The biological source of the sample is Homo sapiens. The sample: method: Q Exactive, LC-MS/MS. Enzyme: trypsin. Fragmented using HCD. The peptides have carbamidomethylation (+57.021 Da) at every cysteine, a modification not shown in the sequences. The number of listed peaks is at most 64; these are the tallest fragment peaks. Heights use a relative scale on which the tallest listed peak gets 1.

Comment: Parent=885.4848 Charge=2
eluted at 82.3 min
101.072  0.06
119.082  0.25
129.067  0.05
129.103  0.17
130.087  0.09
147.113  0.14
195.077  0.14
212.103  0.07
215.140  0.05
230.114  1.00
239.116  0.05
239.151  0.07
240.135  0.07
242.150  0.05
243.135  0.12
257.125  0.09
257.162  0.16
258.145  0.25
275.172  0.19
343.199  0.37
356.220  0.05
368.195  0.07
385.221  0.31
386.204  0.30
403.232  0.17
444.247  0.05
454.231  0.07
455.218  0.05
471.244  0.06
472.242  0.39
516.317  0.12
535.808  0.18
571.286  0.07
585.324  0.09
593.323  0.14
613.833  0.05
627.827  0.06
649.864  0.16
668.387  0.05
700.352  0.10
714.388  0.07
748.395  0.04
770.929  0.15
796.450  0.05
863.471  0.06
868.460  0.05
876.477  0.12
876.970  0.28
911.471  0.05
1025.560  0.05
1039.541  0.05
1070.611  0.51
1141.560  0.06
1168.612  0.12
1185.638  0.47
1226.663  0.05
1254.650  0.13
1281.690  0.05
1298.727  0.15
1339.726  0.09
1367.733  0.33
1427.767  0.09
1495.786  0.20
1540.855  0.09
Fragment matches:
147.113 y1 +K
275.172 y2 +Q
403.232 y3 +Q
516.317 y4 +I
1070.611 y9
535.808 y9^2
1185.638 y10 +N[Deamidated]
593.323 y10^2
1298.727 y11 +I
649.864 y11^2
1427.767 y12 +E
714.388 y12^2
1540.855 y13 +L
770.929 y13^2
230.114 b2 +TQ
343.199 b3 +L
472.242 b4 +E
585.324 b5 +I
700.352 b6 +N[Deamidated]
1141.560 b10
571.286 b10^2
1254.650 b11 +L
627.827 b11^2
1367.733 b12 +I
1495.786 b13 +Q
748.395 b13^2
129.103 y1-18
130.087 y1-17
257.162 y2-18
258.145 y2-17
385.221 y3-18
386.204 y3-17
1168.612 y10-17
1281.690 y11-17
212.103 b2-18
454.231 b4-18
455.218 b4-17
444.247 a4
876.477 prec-18^2
876.970 prec-17^2
215.140 int. LE-28
242.150 int. QL
243.135 int. LE
257.125 int. QQ
356.220 int. LEI
471.244 int. LEIN[Deamidated]
101.072 immonium Q
Peptide candidates:
* TQLEIN[Deamidated]GRNNLIQQK (99%)
Molecular formula: C74H128N24O26
Theoretical neutral mass: 1768.9432 Da
Matched intensity: 87%
Cleavages seen: 10 of 14
Residues the ladder does not order: T1-Q2, G7-N10